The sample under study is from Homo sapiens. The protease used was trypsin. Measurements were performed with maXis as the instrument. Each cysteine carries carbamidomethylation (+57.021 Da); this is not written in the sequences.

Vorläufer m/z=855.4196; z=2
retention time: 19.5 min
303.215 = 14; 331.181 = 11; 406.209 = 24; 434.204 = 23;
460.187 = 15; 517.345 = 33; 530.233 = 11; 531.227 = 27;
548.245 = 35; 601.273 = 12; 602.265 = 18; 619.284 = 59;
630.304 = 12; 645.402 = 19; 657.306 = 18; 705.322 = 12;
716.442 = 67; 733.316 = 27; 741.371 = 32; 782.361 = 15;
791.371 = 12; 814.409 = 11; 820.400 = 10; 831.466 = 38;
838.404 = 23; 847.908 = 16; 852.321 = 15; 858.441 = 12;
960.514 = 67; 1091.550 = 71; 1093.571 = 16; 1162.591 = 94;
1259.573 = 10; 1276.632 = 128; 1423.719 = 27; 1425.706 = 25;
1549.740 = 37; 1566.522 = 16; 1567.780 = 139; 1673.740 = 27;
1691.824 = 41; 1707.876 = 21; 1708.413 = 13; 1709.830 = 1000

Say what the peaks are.
303.215 -> y2+, 517.345 -> y4+, 645.402 -> y5+, 716.442 -> y6+, 831.466 -> y7+, 960.514 -> y8+, 1091.550 -> y9+, 1162.591 -> y10+, 1276.632 -> y11+, 1423.719 -> y12+, 434.204 -> b5+, 548.245 -> b6+, 619.284 -> b7+, 782.361 -> b15++, 630.304 -> y11-NH3++, 1549.740 -> y14-H2O+, 530.233 -> b6-H2O+, 531.227 -> b6-NH3+, 601.273 -> b7-H2O+, 602.265 -> b7-NH3+, 406.209 -> a5+, 1709.830 -> precursor+

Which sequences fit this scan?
{"AASGFNAMEDAQTLRK": 0.99}

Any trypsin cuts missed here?
1, located after R15.